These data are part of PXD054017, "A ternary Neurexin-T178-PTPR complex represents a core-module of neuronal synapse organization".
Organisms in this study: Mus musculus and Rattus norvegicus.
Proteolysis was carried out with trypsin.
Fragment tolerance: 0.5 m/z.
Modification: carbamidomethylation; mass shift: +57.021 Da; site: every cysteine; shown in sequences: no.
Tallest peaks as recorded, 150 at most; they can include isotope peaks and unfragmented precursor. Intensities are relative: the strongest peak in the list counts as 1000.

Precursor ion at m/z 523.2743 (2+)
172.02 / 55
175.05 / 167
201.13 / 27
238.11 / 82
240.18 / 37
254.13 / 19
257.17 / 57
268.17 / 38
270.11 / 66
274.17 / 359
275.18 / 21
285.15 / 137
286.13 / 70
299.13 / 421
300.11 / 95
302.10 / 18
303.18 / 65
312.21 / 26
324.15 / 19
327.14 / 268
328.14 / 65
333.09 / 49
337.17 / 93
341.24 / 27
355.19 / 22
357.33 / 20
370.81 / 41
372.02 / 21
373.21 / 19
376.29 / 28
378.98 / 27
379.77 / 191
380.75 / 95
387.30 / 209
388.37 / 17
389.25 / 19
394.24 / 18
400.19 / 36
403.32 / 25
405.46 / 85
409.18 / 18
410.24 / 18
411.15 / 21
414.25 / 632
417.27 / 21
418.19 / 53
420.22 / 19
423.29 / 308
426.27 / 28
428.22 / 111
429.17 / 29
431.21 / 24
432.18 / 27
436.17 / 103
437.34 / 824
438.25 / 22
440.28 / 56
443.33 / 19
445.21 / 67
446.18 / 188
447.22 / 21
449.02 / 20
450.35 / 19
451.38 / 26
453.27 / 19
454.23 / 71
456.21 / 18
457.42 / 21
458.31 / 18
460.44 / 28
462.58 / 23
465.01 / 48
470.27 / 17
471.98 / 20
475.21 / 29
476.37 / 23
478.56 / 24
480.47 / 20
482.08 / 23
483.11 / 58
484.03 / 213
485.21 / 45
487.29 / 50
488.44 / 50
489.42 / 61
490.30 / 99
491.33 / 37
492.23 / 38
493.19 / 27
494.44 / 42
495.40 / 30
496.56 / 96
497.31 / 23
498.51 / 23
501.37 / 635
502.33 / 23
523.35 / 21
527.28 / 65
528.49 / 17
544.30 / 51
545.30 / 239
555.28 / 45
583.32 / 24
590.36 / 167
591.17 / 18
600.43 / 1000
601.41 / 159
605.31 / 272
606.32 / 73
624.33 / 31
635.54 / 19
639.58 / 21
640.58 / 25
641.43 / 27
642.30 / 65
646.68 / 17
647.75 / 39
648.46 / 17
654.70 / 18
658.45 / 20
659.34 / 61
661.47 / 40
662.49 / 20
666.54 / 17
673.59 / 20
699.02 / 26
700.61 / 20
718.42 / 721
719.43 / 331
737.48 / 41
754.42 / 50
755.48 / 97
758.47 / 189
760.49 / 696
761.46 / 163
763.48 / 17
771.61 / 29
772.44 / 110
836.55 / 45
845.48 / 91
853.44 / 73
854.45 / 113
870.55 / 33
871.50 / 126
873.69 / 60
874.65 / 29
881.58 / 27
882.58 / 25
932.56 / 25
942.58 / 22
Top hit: GN(+0.98)LCVNLVR
How sure: 0.50
Runners-up: GN(+0.98)LCVNIVR (confidence 0.50)
Identified fragments for the first candidate: 175.05 y1, 257.17 y2-17, 268.17 b3-18, 274.17 y2, 387.30 y3, 388.37 y3 M+1, 428.22 b4-18, 437.34 y7(2+), 446.18 b4, 447.22 b4 M+1, 501.37 y4, 502.33 y4 M+1, 527.28 b5-18, 545.30 b5, 600.43 y5, 601.41 y5 M+1, 642.30 b6-17, 659.34 b6, 754.42 b7-18, 755.48 b7-17, 760.49 y6, 761.46 y6 M+1, 772.44 b7, 853.44 b8-18, 854.45 b8-17, 871.50 b8